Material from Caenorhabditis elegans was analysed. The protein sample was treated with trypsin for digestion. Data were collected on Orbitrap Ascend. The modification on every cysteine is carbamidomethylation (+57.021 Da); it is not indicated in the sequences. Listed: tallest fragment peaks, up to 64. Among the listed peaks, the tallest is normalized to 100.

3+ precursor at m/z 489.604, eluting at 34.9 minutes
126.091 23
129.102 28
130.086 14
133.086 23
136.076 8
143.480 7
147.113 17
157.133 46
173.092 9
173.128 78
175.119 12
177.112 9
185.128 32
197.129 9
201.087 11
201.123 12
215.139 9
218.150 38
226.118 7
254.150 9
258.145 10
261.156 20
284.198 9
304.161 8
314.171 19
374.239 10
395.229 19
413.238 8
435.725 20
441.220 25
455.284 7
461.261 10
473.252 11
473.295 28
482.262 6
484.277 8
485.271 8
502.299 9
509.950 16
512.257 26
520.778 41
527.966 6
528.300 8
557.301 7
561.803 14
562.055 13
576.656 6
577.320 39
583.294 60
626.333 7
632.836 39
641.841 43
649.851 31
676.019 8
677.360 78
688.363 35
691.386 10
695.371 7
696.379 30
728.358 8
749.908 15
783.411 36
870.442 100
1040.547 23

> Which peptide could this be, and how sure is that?
1) IAELK[Acetyl]SSIAAHER: fairly confident

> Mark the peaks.
126.091: imm(K(ac)-NH3)
157.133: a2
173.092: internal-AE-CO
173.128: internal-SI-CO
175.119: y1
185.128: b2
201.087: internal-AE
201.123: internal-SI
258.145: internal-K[Acetyl]S
284.198: internal-LK[Acetyl]
304.161: y2
314.171: b3
395.229: internal-ELK[Acetyl]-H2O
413.238: internal-ELK[Acetyl]
435.725: y8++
441.220: y3
484.277: internal-AELK[Acetyl]
512.257: y4
520.778: y9++
577.320: y10++
583.294: y5
632.836: y11-H2O++
641.841: y11++
677.360: y12++
696.379: y6
783.411: y7
870.442: y8
1040.547: y9

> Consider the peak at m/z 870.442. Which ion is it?
At m/z 870.442 the ion is y8, which denotes the last 8 residues (SSIAAHER), charge 1+.

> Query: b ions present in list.
b2 and b3.

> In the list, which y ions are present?
y1, y2, y3, y4, y5, y6, y7, y8, y9, y10, y11 and y12.

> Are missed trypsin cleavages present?
No site was missed.